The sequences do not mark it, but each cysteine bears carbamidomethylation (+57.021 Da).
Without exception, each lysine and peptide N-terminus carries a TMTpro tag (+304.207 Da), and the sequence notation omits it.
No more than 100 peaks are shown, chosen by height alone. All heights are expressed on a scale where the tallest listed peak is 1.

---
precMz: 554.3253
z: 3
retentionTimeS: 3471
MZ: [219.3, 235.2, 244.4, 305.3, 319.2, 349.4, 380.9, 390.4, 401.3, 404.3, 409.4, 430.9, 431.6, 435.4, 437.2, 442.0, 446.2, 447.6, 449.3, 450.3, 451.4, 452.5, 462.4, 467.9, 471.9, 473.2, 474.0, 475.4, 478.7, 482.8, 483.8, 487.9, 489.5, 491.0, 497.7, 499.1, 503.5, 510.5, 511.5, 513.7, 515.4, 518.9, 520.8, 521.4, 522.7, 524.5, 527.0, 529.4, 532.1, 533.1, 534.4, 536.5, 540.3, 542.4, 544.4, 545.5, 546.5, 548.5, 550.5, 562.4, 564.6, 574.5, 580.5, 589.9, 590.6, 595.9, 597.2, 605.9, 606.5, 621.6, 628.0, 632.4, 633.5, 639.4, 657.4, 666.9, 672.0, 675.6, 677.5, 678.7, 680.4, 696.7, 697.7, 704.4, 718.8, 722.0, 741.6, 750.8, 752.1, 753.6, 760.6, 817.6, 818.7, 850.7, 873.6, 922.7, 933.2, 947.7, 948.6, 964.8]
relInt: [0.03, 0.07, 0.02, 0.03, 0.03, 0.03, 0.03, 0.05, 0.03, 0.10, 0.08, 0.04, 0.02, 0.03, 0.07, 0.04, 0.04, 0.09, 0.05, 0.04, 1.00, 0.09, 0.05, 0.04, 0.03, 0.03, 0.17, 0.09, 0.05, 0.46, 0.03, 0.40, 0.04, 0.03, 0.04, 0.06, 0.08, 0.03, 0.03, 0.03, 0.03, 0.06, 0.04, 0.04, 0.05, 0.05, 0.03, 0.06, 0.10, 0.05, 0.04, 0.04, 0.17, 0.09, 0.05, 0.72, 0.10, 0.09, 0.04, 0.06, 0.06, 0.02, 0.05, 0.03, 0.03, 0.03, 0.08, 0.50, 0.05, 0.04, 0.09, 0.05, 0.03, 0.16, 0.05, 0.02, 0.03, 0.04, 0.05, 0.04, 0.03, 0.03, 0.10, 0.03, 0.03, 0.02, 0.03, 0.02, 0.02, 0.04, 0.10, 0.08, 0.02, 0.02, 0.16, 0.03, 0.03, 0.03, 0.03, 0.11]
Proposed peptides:
1) VVEQGM[Oxidation]FVK - near certain, 99%
Chemical formula: C63[13C]14H127N13[15N]4O20S
Monoisotopic mass: 1659.9515 Da
Precursor error: +1.5 ppm
Share of listed intensity explained: 37%
From protein: Ubiquitin carboxyl-terminal hydrolase 15 (USP15, Q9Y4E8)
Measured neutral mass: 1659.954 Da
Residues whose order the peaks leave open: E3-Q4
Fragment assignments: 404.3: b1, 451.4: y1 or y5++, 474.0: b6-H2O++, 475.4: a2, 482.8: b6++, 503.5: b2, 548.5: prec-H2O+++, 550.5: y2, 597.2: b8-H2O++, 605.9: b8++, 697.7: y3, 760.6: b4, 817.6: b5, 818.7: b5 13C, 964.8: b6

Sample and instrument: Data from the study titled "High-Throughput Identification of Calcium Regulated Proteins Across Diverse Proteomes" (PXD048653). The sample derives from Homo sapiens. Conditions of this sample: strain: HEK293T; material: cell lysate, soluble fraction after heating; treatment: thermal gradient 42-62 °C (PISA). Proteins were subjected to digestion with trypsin. The instrument in this experiment was Orbitrap Eclipse; ions were fragmented by CID. MS2 resolution: low (0.5 m/z tolerance).